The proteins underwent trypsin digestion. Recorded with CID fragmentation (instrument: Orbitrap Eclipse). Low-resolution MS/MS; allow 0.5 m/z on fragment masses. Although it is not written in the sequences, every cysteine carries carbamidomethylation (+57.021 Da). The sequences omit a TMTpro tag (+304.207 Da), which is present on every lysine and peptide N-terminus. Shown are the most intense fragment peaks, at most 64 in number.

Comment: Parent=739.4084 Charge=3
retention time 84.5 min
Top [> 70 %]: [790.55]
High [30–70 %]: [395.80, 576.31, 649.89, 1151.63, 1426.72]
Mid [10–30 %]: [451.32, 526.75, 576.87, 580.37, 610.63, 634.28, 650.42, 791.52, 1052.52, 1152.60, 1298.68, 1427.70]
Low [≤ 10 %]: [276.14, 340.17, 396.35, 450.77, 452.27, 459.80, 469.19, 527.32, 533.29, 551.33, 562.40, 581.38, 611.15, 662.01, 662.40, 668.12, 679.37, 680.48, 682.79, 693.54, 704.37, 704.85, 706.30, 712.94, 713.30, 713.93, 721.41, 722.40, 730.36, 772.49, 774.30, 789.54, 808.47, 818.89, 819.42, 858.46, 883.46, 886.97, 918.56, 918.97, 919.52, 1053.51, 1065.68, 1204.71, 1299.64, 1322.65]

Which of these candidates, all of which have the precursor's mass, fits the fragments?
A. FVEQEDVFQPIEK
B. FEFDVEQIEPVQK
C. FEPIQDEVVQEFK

A. The b and y ion matches total 18 for A, 6 for B and 10 for C.

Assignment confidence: firm
Assignments: 790.55 = y4, 576.31 = b7²⁺, 395.80 = y4²⁺, 649.89 = b8²⁺, 1426.72 = b9, 1151.63 = b7, 451.32 = y1, 580.37 = y2, 791.52 = y4 isotope, 526.75 = b6²⁺, 1427.70 = b9 isotope, 1052.52 = b6, 1152.60 = b7 isotope, 1298.68 = b8, 459.80 = y5²⁺, 533.29 = y6²⁺ or b2-H2O, 918.56 = y5, 713.93 = b9²⁺, 693.54 = y3, 818.89 = b11²⁺, 772.49 = y4-H2O, 562.40 = y2-H2O, 1065.68 = y6, 1299.64 = b8 isotope, 551.33 = b2, 581.38 = y2 isotope, 1053.51 = b6 isotope, 808.47 = b4, 662.40 = b3-H2O